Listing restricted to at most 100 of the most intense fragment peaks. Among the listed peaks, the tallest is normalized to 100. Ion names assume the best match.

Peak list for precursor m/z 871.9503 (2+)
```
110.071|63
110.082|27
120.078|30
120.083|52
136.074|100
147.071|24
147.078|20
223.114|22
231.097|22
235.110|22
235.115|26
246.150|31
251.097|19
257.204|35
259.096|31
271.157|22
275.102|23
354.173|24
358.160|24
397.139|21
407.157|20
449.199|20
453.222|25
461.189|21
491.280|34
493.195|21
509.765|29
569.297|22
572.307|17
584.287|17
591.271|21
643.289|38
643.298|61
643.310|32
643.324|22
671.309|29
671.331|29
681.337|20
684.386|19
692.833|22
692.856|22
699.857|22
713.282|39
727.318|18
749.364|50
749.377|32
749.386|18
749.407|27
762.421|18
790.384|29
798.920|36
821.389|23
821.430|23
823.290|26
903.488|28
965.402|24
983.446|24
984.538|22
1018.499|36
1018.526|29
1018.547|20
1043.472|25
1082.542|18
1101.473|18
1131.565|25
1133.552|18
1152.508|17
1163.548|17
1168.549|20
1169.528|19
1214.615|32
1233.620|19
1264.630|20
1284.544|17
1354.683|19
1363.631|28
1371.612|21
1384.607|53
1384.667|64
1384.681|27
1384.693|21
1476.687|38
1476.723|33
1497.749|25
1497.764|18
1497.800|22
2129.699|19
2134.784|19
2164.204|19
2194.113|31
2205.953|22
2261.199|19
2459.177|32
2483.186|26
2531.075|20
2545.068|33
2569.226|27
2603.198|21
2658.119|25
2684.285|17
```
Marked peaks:
147.078,y1 +Q
246.150,y2 +V
358.160,b3 +KND
684.386,b6 +VVQ
821.430,b7 +H
643.298,b10^2 +YWD
1384.667,b11 +V
692.833,b11^2
1497.749,b12 +L
749.377,b12^2
798.920,b13^2 +V
1169.528,y9-H2O
790.384,b13-NH3^2
110.071,Imm-H
136.074,Imm-Y
Ranking:
* KNDVVQHYWDVLVQ [secure]
PTMs: none; Share of listed intensity explained: 21%; Cleavages seen: 7 of 13; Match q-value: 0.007; Protein match: Lysosome-associated membrane glycoprotein 2 (LAMP2, P13473); Neutral mass: 1741.886 Da; Order not shown by the fragments: K1-D3, V4-Q6, Y8-D10

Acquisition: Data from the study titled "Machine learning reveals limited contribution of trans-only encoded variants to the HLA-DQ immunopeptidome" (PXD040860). The biological material was derived from Homo sapiens. Digestion protocol: none (no protease). Spectra from TripleTOF 5600.